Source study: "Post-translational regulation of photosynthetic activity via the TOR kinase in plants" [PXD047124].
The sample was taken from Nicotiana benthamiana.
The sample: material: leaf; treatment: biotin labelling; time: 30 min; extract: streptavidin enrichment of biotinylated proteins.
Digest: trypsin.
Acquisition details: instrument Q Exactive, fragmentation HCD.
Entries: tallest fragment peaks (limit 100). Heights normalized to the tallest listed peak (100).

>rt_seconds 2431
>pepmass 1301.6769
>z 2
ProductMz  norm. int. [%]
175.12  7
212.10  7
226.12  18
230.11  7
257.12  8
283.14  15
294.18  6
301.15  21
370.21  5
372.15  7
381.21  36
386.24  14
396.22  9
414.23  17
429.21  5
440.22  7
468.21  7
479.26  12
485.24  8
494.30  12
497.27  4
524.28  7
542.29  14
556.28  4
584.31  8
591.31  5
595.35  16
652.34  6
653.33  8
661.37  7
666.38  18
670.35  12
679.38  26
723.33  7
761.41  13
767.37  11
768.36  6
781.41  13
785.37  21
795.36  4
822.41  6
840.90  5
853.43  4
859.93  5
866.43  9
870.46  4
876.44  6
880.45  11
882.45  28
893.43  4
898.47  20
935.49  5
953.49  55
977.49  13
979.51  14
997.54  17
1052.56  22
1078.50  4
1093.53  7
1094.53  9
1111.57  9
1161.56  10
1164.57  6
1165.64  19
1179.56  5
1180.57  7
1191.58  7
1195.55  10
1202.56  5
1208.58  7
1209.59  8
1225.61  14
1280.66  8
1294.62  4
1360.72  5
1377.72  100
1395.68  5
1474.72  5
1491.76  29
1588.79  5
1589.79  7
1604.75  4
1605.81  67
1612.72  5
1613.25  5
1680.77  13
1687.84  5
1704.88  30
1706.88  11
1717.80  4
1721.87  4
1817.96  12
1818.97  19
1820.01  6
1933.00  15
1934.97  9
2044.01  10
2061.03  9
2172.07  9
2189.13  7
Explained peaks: 294.18 (y2 +FK), 381.21 (y3 +S), 494.30 (y4 +I), 595.35 (y5 +T), 666.38 (y6 +A), 781.41 (y7 +D), 882.45 (y8 +T), 953.49 (y9 +A), 1052.56 (y10 +V), 1165.64 (y11 +L), 1280.66 (y12 +D), 1377.72 (y13 +P), 1491.76 (y14 +N), 1605.81 (y15 +N), 1704.88 (y16 +V), 1817.96 (y17 +L), 2189.13 (y20 +GQE(+57.02)), 230.11 (b3 +AGT), 301.15 (b4 +A), 414.23 (b5 +I), 785.37 (b8 +GQE(+57.02)), 898.47 (b9 +L), 997.54 (b10 +V), 1111.57 (b11 +N), 1225.61 (b12 +N), 935.49 (y9-H2O), 1474.72 (y14-NH3), 1588.79 (y15-NH3), 1687.84 (y16-NH3), 2172.07 (y20-NH3), 212.10 (b3-H2O), 283.14 (b4-H2O), 396.22 (b5-H2O), 767.37 (b8-H2O), 768.36 (b8-NH3), 880.45 (b9-H2O), 979.51 (b10-H2O), 1094.53 (b11-NH3), 1208.58 (b12-NH3), 386.24 (a5), 870.46 (a9), 370.21 (internal AIGQ), 372.15 (internal GQE(+57.02)), 440.22 (internal NPDL), 485.24 (internal IGQE(+57.02)), 1209.59 (b12-NH3 iso1), 1589.79 (y15-NH3 iso1), 1818.97 (y17 iso1)
Call: AGTAIGQE(+57.02)LVNNPDLVATDATISFK [moderate, 65%] / AGTAIQGE(+57.02)LVNNPDLVATDATISFK [very low, 5%] / other [very low, 30%]